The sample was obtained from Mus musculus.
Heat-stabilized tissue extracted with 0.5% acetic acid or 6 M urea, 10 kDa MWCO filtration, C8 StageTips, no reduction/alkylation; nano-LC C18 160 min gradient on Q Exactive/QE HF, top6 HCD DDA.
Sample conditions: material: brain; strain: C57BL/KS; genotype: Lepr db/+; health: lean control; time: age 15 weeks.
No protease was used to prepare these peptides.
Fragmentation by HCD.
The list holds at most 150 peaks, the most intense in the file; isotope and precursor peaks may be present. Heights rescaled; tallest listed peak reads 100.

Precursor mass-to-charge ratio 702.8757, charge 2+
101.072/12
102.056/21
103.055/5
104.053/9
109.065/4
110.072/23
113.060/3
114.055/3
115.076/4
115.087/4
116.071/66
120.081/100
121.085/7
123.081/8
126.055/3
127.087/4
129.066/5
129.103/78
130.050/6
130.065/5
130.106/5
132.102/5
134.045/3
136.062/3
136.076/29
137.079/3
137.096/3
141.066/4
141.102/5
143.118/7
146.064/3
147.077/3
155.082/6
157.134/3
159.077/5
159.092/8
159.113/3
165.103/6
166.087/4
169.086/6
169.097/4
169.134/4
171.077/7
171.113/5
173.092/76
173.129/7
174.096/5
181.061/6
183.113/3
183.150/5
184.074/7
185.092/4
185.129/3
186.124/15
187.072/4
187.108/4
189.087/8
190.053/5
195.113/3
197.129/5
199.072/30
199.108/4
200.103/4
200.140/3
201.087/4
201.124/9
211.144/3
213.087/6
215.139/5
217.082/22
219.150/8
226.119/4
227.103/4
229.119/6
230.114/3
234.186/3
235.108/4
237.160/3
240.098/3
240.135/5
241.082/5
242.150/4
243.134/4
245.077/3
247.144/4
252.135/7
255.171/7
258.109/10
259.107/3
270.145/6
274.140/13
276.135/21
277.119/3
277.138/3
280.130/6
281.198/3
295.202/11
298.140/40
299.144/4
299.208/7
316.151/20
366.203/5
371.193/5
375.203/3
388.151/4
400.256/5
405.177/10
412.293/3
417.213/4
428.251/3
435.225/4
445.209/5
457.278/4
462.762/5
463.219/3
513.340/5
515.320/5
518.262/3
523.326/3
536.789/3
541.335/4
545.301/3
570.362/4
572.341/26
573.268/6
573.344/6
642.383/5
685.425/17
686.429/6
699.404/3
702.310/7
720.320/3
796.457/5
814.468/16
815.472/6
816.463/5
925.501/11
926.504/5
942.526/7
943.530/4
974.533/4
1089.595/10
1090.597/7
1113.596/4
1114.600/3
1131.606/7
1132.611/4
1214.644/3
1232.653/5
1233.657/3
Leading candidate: ESVFQELGKLTGP, 99%
Molecular formula: C63H101N15O21 | Monoisotopic mass: 1403.7296 Da | Intensity explained: 62% | Species: Mus musculus | Observed mass: 1403.737 Da | Residues whose order the peaks leave open: E1-S2, K9-L10
Ions assigned:
mz,ion
101.072,imm(Q)
102.056,a1
116.071,y1
120.081,imm(F)
121.085,imm(F) isotope
141.066,internal-TG-H2O
143.118,internal-LG-CO
155.082,y2-H2O
159.077,internal-TG
159.113,internal-SV-CO
169.097,internal-SV-H2O
171.113,internal-LG
173.092,y2
174.096,y2 isotope
186.124,internal-GK
187.108,internal-SV
189.087,a2
197.129,internal-LT-H2O
199.072,b2-H2O
215.139,internal-LT
217.082,b2
219.150,internal-VF-CO
230.114,internal-QE-CO
240.098,internal-QE-H2O
243.134,internal-EL
247.144,internal-VF
258.109,internal-QE
274.140,y3
276.135,internal-FQ
277.138,internal-FQ isotope
298.140,b3-H2O
299.144,b3-H2O isotope
299.208,internal-LGK
316.151,b3
371.193,internal-QEL
375.203,internal-VFQ
400.256,internal-GKLT
405.177,internal-FQE
412.293,internal-LGKL
428.251,internal-ELGK
435.225,a4
445.209,b4-H2O
462.762,y9-H2O++
463.219,b4
515.320,y5
518.262,internal-FQEL
536.789,y10-NH3++
545.301,y10++
572.341,y6
573.268,b5-H2O
573.344,y6 isotope
685.425,y7
686.429,y7 isotope
720.320,b6
796.457,y8-H2O
814.468,y8
815.472,y8 isotope
925.501,y9-NH3
926.504,y9-NH3 isotope
942.526,y9
943.530,y9 isotope
1089.595,y10
1090.597,y10 isotope
1113.596,b10-H2O
1114.600,b10-H2O isotope
1131.606,b10
1132.611,b10 isotope
1214.644,b11-H2O
1232.653,b11
1233.657,b11 isotope